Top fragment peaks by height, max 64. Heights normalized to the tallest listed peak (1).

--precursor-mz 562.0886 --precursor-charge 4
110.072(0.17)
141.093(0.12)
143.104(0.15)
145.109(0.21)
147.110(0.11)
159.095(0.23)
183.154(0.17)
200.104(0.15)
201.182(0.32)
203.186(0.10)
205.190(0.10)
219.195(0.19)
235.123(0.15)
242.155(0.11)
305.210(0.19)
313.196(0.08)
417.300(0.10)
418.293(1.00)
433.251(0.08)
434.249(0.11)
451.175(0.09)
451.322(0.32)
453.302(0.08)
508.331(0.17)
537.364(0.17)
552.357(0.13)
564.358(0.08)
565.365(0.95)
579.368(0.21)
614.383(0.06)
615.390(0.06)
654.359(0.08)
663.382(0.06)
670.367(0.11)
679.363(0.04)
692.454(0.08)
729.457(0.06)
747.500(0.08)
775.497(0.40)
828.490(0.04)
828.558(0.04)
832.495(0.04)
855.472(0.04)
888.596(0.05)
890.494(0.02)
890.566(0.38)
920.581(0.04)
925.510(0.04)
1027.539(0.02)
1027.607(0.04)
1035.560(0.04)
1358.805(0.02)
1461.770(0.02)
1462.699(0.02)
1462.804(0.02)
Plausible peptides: {"[+304.2054]-LFPLIQAMHPTLAGK[+304.2054]": "99%"}
Modifications: an iTRAQ 8-plex tag on the N-terminus and an iTRAQ 8-plex tag on K15
Monoisotopic mass: 2244.3278 Da
Precursor mass error: -1.1 ppm
Intensity explained: 56%
Bonds covered: 10 of 14
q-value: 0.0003
Precursor neutral mass: 2244.325 Da
Fragment matches:
110.072(0.17) [imm(H)]
141.093(0.12) [unknown]
143.104(0.15) [unknown]
145.109(0.21) [unknown]
147.110(0.11) [unknown]
159.095(0.23) [unknown]
183.154(0.17) [unknown]
200.104(0.15) [unknown]
201.182(0.32) [unknown]
203.186(0.10) [unknown]
205.190(0.10) [unknown]
219.195(0.19) [unknown]
235.123(0.15) [unknown]
242.155(0.11) [unknown]
305.210(0.19) [tag ion]
313.196(0.08) [unknown]
417.300(0.10) [unknown]
418.293(1.00) [b1+]
433.251(0.08) [unknown]
434.249(0.11) [unknown]
451.175(0.09) [unknown]
451.322(0.32) [y1+]
453.302(0.08) [unknown]
508.331(0.17) [y2+]
537.364(0.17) [a2+]
552.357(0.13) [unknown]
564.358(0.08) [unknown]
565.365(0.95) [b2+]
579.368(0.21) [y3+]
614.383(0.06) [unknown]
615.390(0.06) [unknown]
654.359(0.08) [internal PLIQAM]
663.382(0.06) [unknown]
670.367(0.11) [y10-H2O++]
679.363(0.04) [unknown]
692.454(0.08) [y4+]
729.457(0.06) [unknown]
747.500(0.08) [a4+]
775.497(0.40) [b4+]
828.490(0.04) [unknown]
828.558(0.04) [unknown]
832.495(0.04) [y13-NH3++]
855.472(0.04) [unknown]
888.596(0.05) [b5+]
890.494(0.02) [unknown]
890.566(0.38) [y6+]
920.581(0.04) [unknown]
925.510(0.04) [unknown]
1027.539(0.02) [unknown]
1027.607(0.04) [y7+]
1035.560(0.04) [unknown]
1358.805(0.02) [unknown]
1461.770(0.02) [unknown]
1462.699(0.02) [unknown]
1462.804(0.02) [unknown]

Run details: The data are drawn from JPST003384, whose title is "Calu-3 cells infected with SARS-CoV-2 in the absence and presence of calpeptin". This one is from Homo sapiens. The protease used was trypsin. Note that the instrument was TripleTOF 5600.